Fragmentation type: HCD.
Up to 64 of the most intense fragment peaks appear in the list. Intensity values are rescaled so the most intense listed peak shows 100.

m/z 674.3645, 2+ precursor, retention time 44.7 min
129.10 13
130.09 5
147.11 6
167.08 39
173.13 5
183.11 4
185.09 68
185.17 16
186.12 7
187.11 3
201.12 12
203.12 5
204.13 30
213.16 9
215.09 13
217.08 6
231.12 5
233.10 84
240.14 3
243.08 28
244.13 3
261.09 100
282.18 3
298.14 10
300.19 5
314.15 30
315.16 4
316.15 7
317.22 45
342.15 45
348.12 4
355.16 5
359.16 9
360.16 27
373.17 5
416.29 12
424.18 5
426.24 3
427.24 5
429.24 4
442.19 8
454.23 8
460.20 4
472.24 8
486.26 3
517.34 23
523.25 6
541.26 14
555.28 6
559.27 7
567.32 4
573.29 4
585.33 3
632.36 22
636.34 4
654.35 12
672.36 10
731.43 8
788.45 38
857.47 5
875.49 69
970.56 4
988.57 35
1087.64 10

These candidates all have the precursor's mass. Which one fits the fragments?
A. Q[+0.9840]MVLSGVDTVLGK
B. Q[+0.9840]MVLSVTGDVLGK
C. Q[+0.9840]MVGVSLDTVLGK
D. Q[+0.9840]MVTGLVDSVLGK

A, that is, Q[+0.9840]MVLSGVDTVLGK. Matched b and y ions by option: 13 for A, 10 for B, 10 for C and 8 for D.

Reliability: 99%
Ions assigned: 129.10 y1-H2O, 130.09 y1-NH3, 147.11 y1, 173.13 int(LS-CO), 183.11 int(LS-H2O), 185.17 int(VL-CO), 186.12 y2-H2O, 187.11 y2-NH3, 201.12 int(LS), 203.12 int(MV-CO), 204.13 y2, 213.16 int(VL), 217.08 int(DT), 231.12 int(MV), 233.10 a2, 243.08 b2-H2O, 244.13 int(SGV), 261.09 b2, 298.14 int(VDT-H2O), 300.19 y3-NH3, 316.15 int(VDT), 317.22 y3, 342.15 b3-H2O, 359.16 int(SGVD), 360.16 b3, 373.17 int(GVDT), 416.29 y4, 429.24 int(DTVL), 517.34 y5, 632.36 y6, 731.43 y7, 788.45 y8, 857.47 y9-H2O, 875.49 y9, 970.56 y10-H2O, 988.57 y10, 1087.64 y11